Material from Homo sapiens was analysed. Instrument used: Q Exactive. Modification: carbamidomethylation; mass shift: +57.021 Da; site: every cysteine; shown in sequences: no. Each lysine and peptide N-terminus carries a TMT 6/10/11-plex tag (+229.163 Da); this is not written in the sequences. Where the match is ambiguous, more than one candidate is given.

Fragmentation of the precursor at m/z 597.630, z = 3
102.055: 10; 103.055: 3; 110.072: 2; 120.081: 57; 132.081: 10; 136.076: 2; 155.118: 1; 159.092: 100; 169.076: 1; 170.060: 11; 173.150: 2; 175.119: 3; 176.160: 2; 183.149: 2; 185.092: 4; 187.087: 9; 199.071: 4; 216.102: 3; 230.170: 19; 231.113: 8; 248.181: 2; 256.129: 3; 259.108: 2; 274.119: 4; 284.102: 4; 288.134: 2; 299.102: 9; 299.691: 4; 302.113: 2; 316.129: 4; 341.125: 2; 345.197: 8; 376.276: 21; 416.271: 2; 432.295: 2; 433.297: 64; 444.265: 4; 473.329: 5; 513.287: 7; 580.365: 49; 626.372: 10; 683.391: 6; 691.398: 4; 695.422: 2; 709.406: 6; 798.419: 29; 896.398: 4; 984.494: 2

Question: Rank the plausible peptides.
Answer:
  DVS[Phospho]LGDWEFGK (0.99)

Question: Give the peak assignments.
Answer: imm. W at 159.092 | y2 at 433.297 | imm. F at 120.081 | y3 at 580.365 | b6-H3PO4 at 798.419 | y1 at 376.276 | cleaved tag at 230.170 | b4-H3PO4 at 626.372 | imm. E at 102.055 | b1 at 345.197 | b3-H3PO4 at 513.287 | b5-H3PO4 at 683.391 | y4 at 709.406 | b2 at 444.265 | int WE at 316.129 | int DW-CO at 274.119 | y4-H2O at 691.398 | b6 at 896.398 | b7-H3PO4 at 984.494 | a2 at 416.271 | int DW at 302.113 | int WE-CO at 288.134